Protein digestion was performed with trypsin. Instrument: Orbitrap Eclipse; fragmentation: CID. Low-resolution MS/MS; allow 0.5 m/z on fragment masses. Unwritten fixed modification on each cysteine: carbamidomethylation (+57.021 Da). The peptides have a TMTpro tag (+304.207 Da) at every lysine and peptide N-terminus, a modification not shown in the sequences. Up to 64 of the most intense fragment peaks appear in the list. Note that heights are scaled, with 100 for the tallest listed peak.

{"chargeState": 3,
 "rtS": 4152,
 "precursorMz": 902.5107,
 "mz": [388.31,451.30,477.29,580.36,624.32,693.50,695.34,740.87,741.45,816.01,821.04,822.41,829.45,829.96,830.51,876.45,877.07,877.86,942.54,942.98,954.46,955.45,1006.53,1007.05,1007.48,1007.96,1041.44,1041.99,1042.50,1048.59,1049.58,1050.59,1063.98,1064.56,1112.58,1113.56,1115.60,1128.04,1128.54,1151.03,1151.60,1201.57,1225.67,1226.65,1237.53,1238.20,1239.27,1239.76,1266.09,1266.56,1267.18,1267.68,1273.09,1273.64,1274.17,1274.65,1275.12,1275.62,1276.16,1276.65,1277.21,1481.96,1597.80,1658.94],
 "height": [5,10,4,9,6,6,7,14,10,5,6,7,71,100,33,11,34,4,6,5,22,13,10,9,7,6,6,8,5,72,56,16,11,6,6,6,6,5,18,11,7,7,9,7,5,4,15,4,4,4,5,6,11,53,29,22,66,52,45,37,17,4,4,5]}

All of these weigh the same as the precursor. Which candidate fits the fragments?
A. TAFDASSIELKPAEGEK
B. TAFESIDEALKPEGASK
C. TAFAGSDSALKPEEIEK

C, namely TAFAGSDSALKPEEIEK. b and y ions with a match: 11 for A, 9 for B and 23 for C.

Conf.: very strong
Fragment ions: {"451.30": "y1 +K", "580.36": "y2 +E", "693.50": "y3 +I", "822.41": "y4 +E", "1048.59": "y6 +PE", "740.87": "y7++ +K", "876.45": "y10++ +SAL", "1006.53": "y13++ +GSD", "1041.99": "y14++ +A", "1151.03": "y16++ +AF", "477.29": "b2 +TA", "624.32": "b3 +F", "695.34": "b4 +A", "954.46": "b7 +GSD", "1112.58": "b9 +SA", "1225.67": "b10 +L", "829.96": "b11++ +K", "942.54": "b13++ +PE", "1007.05": "b14++ +E", "1063.98": "b15++ +I", "1128.54": "b16++ +E", "955.45": "b7 13C", "1049.58": "y6 13C", "1226.65": "b10 13C"}